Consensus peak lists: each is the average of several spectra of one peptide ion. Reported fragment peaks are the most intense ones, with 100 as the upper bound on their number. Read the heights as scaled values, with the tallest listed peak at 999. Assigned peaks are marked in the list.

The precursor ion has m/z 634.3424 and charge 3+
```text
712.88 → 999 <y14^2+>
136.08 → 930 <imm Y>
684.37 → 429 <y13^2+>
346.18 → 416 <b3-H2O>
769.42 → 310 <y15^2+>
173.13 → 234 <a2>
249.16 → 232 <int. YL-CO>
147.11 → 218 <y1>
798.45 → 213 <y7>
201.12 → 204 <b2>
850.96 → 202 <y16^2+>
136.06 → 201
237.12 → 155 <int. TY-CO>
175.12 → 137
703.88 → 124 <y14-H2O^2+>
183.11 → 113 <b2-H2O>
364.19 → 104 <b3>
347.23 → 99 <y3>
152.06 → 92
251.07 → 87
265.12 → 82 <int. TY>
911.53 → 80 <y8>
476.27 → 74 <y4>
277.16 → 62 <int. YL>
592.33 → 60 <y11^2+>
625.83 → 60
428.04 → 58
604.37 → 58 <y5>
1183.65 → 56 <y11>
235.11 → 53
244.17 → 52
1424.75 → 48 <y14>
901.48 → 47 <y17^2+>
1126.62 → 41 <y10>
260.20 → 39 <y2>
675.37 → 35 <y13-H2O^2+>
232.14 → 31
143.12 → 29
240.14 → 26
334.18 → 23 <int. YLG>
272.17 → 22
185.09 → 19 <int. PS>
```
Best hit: VTYLGPSGSQIGHKESIK [99%]
Mods: none
Elemental formula: C84H137N23O27
Monoisotopic mass: 1900.0054 Da
Cleavages seen: 14 of 17
Order not fixed by the main ion series: P6-S7, S9-Q10, G12-H13

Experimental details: Species of origin: Escherichia coli. Dissociation method: HCD.